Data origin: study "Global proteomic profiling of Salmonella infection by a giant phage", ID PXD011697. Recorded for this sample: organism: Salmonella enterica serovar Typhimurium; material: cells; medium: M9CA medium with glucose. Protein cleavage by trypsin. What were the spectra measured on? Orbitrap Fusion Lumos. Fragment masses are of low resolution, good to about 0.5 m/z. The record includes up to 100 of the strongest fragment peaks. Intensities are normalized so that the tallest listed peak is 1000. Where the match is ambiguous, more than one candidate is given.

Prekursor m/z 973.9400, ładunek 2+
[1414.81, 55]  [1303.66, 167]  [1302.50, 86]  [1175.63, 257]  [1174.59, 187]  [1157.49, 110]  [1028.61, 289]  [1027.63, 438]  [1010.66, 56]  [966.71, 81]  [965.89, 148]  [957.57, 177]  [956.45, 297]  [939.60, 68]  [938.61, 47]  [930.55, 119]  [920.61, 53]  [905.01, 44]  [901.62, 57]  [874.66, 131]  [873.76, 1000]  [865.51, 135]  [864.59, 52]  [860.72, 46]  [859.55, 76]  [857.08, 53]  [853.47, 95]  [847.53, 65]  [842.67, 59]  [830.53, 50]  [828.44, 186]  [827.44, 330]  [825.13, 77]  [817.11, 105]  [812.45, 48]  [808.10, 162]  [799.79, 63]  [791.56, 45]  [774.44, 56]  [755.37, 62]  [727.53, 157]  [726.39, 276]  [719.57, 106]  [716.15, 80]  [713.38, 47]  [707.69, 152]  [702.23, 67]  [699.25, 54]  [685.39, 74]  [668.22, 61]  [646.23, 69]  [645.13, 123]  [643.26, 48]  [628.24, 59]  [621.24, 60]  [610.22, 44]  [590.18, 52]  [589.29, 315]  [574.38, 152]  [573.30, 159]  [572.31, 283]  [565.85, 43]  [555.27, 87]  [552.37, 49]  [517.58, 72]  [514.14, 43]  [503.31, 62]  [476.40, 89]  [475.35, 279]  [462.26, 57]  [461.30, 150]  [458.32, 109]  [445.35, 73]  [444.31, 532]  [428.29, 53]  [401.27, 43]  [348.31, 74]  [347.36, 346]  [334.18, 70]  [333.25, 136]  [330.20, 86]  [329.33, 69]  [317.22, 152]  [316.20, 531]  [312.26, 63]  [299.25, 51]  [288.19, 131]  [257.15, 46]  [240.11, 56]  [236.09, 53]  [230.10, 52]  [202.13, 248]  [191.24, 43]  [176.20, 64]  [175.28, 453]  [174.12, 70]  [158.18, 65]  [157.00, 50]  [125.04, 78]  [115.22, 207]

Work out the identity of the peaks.
175.28: y1+ +R | 347.36: y3+ +GD | 475.35: y4+ +K | 589.29: y5+ +N | 726.39: y6+ +H | 827.44: y7+ +T | 956.45: y8+ +E | 1027.63: y9+ +A | 1174.59: y10+ +F | 716.15: y12++ +QQ | 873.76: y14++ +PW(diox) | 930.55: y15++ +N | 202.13: b2+ +SN | 299.25: b3+ +P | 158.18: y1-NH3+ | 330.20: y3-NH3+ | 458.32: y4-NH3+ | 572.31: y5-NH3+ | 1157.49: y10-NH3+ | 628.24: b5-NH3+ | 755.37: b6-H2O+ | 174.12: a2+ | 476.40: y4+ isotope | 590.18: y5+ isotope | 727.53: y6+ isotope | 828.44: y7+ isotope | 957.57: y8+ isotope | 1028.61: y9+ isotope

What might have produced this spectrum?
#1 SNPW(diox)QQFAETHNKGDR, 0.90

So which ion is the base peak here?
That peak, m/z 873.76, is y14++: the last 14 residues (PWQQFAETHNKGDR), charge 2+.

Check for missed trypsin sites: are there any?
Missed cleavages: 1; C-terminal to K13.

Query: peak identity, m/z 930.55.
Ion: y15++. m/z: 930.55. Corresponds to the last 15 residues (NPWQQFAETHNKGDR), charge 2+.